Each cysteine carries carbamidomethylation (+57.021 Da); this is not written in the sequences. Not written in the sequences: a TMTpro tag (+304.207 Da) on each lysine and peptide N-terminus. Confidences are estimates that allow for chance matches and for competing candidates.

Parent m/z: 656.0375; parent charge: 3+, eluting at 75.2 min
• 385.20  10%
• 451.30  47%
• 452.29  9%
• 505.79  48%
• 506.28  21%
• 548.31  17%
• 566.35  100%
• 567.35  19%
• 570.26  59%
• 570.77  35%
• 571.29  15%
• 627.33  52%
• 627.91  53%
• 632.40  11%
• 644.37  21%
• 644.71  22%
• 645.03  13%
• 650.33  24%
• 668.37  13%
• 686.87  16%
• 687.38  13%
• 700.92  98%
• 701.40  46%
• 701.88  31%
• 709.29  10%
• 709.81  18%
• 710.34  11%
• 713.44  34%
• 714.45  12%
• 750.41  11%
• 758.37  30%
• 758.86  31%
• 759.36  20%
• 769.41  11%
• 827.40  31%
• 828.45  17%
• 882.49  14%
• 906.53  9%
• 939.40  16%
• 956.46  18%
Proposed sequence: HVLDLQENFDK - 99%
Modifications: only the fixed ones | Formula: C76[13C]14H142N18[15N]4O26 | Monoisotopic mass: 1965.0817 Da | Precursor mass error: +4.6 ppm | Source protein: VWFA domain-containing protein (LOC715292, F6Q2F7) | Position in protein: 842-852 | Stretches of unproven order: H1-D4
Peaks accounted for: y1 = 451.30 | y2 = 566.35 | y3 = 713.44 | y4 = 827.40 | y5 = 956.46 | b4 = 769.41 | b4++ = 385.20 | b5 = 882.49 | b6++ = 505.79 | b7++ = 570.26 | b8++ = 627.33 | b9++ = 700.92 | b10++ = 758.86 | y2-H2O = 548.31 | precursor-H2O+++ = 650.33 | y1 isotope = 452.29 | y2 isotope = 567.35 | y3 isotope = 714.45 | y4 isotope = 828.45

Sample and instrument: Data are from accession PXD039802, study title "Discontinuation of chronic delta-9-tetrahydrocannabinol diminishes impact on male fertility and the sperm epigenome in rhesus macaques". Organism(s): Macaca mulatta. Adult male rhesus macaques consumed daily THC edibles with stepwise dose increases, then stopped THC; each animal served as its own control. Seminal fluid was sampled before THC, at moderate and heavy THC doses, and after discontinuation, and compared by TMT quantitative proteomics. Experimental condition: run type: fraction series; material: seminal fluid; mixed conditions: pre-THC, moderate THC, heavy THC and post-discontinuation samples plus pooled reference. The peptides come from proteins digested with trypsin. For these measurements the instrument was Orbitrap Fusion. Expect fragment mass errors of up to 0.5 m/z.